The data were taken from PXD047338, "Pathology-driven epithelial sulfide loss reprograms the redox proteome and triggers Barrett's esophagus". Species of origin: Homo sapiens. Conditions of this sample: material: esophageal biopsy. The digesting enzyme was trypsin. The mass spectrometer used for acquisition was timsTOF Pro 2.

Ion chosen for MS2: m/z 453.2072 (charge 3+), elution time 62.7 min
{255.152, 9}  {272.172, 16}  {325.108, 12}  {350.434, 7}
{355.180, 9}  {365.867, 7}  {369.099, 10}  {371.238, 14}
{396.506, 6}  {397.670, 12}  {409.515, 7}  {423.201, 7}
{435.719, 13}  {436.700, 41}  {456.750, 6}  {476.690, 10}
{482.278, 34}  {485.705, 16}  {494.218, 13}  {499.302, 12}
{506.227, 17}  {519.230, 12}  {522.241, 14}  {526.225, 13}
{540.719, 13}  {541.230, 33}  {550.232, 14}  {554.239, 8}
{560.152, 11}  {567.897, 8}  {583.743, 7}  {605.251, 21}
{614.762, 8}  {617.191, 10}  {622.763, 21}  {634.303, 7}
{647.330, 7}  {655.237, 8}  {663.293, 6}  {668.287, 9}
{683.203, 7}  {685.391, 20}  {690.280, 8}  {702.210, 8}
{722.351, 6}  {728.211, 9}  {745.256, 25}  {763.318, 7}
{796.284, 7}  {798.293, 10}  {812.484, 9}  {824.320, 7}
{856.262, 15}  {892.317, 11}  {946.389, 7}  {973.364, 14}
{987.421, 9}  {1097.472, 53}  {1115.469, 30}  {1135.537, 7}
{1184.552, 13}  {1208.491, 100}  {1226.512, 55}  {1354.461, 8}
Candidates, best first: {"IEQDYWQVPR and an aluminium ion in place of three protons (+23.958 Da), position not fixed by the fragments": "90%"}
Peak labels: y2 272.172 | y3 371.238 | y4-NH3 482.278 | y7-NH3^2 485.705 | y7^2 494.218 | y4 499.302 | internal EQD(al)Y 560.152 | internal QD(al)YW 617.191 | y9^2 622.763 | b5-H2O 655.237 | y5 685.391 | y7 987.421 | y8-H2O 1097.472 | y8 1115.469 | y9-H2O 1226.512